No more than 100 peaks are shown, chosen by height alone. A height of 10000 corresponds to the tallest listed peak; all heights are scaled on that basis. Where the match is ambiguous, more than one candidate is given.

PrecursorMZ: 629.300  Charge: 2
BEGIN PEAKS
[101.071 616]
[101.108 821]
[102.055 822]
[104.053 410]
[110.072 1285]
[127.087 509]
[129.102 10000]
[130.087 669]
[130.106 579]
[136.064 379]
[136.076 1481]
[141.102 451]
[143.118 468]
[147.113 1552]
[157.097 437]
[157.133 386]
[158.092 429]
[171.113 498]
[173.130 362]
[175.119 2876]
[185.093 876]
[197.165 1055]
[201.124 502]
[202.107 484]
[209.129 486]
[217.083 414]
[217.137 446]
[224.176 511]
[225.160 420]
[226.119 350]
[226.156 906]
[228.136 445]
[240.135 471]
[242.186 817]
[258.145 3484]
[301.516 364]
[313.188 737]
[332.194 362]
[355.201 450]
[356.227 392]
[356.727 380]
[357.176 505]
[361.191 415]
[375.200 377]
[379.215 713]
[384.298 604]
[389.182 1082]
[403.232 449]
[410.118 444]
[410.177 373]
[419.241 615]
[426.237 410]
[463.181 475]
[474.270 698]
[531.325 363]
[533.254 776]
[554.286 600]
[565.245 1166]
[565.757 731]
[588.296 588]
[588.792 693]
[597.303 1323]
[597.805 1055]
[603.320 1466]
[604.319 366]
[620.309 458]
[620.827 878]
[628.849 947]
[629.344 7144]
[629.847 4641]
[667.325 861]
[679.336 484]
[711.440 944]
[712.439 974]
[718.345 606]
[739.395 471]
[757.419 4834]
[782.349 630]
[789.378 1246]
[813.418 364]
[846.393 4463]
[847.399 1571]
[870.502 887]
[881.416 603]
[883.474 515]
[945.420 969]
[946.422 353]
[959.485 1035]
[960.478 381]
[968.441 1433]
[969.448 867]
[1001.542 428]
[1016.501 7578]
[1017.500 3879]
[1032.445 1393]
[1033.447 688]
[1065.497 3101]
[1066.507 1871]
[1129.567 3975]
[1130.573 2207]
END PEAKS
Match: KPSYDM[Oxidation]TPFR
Posterior probability: 90%
Monoisotopic mass: 1256.5860 Da | Explained intensity: 20% | Cleavages seen: 7 of 9 | Source protein: FAD dependent oxidoreductase domain-containing protein (DPMN_192578, A0A9D3Y5X5) | Neutral mass: 1256.585 Da | Termini: one end was not made by the enzyme
Interpreted peaks: 175.119: y1 | 419.241: y3 | 667.325: y5 | 782.349: y6 | 945.420: y7 | 1032.445: y8 | 565.245: y9(2+) | 226.156: b2 | 313.188: b3 | 158.092: y1-NH3 | 881.416: y7-CH4SO | 1065.497: y9-CH4SO | 533.254: y9-CH4SO(2+) | 209.129: b2-NH3 | 101.108: a1 | 597.303: parent-CH4SO(2+) | 104.053: imm(M) | 136.076: imm(Y) | 597.805: parent-CH4SO(2+)+i | 946.422: y7+i | 1033.447: y8+i | 1066.507: y9-CH4SO+i

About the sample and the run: The sample originates from Dreissena rostriformis bugensis. Protein cleavage by trypsin. The measurements were made on Q Exactive HF-X.